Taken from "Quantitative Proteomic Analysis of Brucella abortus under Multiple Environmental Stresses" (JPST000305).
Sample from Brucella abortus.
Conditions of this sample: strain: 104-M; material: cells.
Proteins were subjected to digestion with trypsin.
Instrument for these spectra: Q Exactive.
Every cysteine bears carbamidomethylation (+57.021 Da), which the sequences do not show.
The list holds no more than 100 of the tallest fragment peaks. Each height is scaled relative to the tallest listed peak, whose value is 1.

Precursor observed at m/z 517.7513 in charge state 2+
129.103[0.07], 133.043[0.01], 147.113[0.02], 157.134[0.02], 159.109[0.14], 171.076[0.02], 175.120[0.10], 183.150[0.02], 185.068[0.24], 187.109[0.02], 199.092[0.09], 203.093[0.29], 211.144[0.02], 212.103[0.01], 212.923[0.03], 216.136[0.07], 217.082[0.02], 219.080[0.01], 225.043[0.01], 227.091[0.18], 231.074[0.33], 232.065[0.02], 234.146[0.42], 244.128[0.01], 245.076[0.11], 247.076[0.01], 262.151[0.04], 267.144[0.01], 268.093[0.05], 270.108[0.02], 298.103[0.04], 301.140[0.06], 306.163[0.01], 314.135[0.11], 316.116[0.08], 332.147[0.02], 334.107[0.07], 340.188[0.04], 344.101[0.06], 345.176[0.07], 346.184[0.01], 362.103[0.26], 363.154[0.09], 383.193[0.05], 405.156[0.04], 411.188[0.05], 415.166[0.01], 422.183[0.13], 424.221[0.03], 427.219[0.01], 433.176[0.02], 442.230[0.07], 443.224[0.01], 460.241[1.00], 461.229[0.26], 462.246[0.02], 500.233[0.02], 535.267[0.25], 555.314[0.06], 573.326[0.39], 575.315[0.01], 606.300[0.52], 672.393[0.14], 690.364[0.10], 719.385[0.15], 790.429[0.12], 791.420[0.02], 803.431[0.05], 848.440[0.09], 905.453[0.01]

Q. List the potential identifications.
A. {"EDALALCSR": 0.99}

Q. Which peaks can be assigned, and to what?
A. Imm-C(cam) = 133.043 | y(1) = 175.120 | a(2) = 217.082 | b(2) = 245.076 | y(2) = 262.151 | b(3)-H2O = 298.103 | b(3) = 316.116 | y(3)-NH3 = 405.156 | b(4)-H2O = 411.188 | y(3) = 422.183 | b(5) = 500.233 | y(4) = 535.267 | y(5) = 606.300 | y(6) = 719.385 | y(7) = 790.429 | y(8) = 905.453

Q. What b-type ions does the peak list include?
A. b2, b3 and b5.